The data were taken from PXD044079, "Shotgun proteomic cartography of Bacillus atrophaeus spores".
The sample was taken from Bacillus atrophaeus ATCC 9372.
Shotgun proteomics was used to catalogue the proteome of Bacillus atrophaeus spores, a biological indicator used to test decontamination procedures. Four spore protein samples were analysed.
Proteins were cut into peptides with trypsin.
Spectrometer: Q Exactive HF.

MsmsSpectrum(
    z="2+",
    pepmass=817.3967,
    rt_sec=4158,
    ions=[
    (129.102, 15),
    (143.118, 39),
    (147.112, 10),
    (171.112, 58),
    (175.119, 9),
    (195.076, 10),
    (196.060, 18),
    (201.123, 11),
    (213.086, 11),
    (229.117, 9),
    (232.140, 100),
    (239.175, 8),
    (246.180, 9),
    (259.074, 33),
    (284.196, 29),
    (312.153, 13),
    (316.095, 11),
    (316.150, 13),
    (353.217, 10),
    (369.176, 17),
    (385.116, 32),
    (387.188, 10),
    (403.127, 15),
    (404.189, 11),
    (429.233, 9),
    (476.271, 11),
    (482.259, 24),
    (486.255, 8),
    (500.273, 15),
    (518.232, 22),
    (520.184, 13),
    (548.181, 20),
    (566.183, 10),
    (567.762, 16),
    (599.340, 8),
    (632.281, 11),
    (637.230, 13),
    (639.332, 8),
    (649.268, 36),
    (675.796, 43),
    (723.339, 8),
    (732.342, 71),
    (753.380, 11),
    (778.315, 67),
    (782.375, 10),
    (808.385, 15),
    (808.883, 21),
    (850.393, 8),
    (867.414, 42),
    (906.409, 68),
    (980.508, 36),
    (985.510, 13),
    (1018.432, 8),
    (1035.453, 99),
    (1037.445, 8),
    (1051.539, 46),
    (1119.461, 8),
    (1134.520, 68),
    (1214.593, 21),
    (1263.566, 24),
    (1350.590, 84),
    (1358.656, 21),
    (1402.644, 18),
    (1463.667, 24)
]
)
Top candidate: AVISEVEKEMNGDGR
Estimated probability: 0.99
Lower-ranked matches: none
Mods: none
Precursor error: +0.7 ppm
Intensity explained: 70%
Cleavages seen: 12 of 14
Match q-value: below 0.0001
Source protein: Phosphoglucosamine mutase (glmM, A0ABN3ZIP0)
Protein positions: 392-406
Protein's organism: Bacillus atrophaeus
Precursor neutral mass: 1632.779 Da
Order not fixed by the main ion series: A1-V2, G12-D13
Ions assigned: 232.140 is y2; 1035.453 is y9; 1350.590 is y12; 732.342 is y13^2; 906.409 is y8; 1134.520 is y10; 778.315 is y7; 171.112 is b2; 675.796 is y12^2; 143.118 is a2; 649.268 is y6; 284.196 is b3; 1263.566 is y11; 1463.667 is y13; 482.259 is b5-H2O; 518.232 is y5; 808.883 is precursor-NH3^2; 1402.644 is b13; 369.176 is int EKE-H2O; 567.762 is y10^2; 808.385 is precursor-H2O^2; 500.273 is b5; 985.510 is b9; 316.150 is int SEV; 201.123 is int IS; 404.189 is y4; 632.281 is y11^2; 387.188 is int EKE; 353.217 is b4-H2O; 175.119 is y1; 429.233 is int VISE; 229.117 is int EV; 486.255 is int EVEK; 599.340 is b6; 1018.432 is y9-NH3; 723.339 is y13-H2O^2
Apparently also in the isolation window: EM[+15.9949]GSYALNNYTEVK, 2+, precursor 817.87. Ions: 147.112 is y1; 246.180 is y2; 476.271 is y4; 639.332 is y5; 753.380 is y6; 867.414 is y7; 980.508 is y8; 1051.539 is y9; 1358.656 is y12